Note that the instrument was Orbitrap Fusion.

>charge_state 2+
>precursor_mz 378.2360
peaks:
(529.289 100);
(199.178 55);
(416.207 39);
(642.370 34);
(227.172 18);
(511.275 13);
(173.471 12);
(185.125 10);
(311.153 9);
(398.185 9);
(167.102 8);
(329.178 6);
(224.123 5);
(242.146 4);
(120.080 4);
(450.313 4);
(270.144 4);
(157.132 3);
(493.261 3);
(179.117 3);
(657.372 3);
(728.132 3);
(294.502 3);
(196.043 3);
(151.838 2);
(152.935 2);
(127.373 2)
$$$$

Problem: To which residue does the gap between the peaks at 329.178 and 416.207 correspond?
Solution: With a residue mass of 87.032, serine (S) matches the gap of 87.029.

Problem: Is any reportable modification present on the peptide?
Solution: Yes, this peptide has a heavy SILAC label on R7.

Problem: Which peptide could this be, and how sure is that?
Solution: ILLSSGR[Label:13C(6)15N(4)]
Posterior probability: 95%

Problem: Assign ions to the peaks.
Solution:
mz,ion
185.125,y1
199.178,a2
227.172,b2
242.146,y2
329.178,y3
416.207,y4
511.275,y5-H2O
529.289,y5
642.370,y6

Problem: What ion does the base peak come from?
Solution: Identity of m/z 529.289: y5 - the last 5 residues (LSSGR), charge 1+.

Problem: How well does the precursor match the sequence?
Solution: m/z calculated: 378.2361. Resulting error: -0.3 ppm.

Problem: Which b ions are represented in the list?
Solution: b2.

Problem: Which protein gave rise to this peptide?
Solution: T-complex protein 1 subunit beta (CCT2, P78371), residues 51 to 57; it is shared, with other genes numbering 1.